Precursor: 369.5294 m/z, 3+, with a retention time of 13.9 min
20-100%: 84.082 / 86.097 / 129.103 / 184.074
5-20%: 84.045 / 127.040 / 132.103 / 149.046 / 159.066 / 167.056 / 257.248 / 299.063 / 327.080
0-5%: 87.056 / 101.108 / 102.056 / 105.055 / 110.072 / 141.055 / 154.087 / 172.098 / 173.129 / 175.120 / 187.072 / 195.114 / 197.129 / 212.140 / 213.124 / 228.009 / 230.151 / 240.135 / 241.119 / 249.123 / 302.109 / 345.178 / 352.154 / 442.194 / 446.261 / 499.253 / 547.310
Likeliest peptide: KESNTTKGEL
Confidence: 90%
Modifications: none
Elemental formula: C45H79N13O19
Theoretical neutral mass: 1105.5615 Da
Precursor error: +4.4 ppm
Intensity explained: 33%
Bonds covered: 4 of 9
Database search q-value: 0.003
Species: Homo sapiens
Observed mass: 1105.566 Da
Residues the ladder does not order: K1-S3, N4-T5, K7-E9
Peak identities: imm(K-17) at 84.08, imm(L/I) at 86.10, y1 at 132.10, imm(E-18) at 84.05, imm(E) at 102.06, b2-18 at 240.14, y4 at 446.26, b4-17 at 442.19, y5 at 547.31, imm(N) at 87.06, a2 at 230.15, b2-17 at 241.12, b3 at 345.18, a1 at 101.11

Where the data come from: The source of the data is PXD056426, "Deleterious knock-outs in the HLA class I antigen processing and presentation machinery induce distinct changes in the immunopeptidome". Organism of origin: Homo sapiens. Sample conditions: strain: HAP1; material: cultured cells; extract: HLA class I immunopeptides (W6/32 immunoprecipitation). Peptides analyzed as is, no protease digest. Instrument: Q Exactive HF, HCD.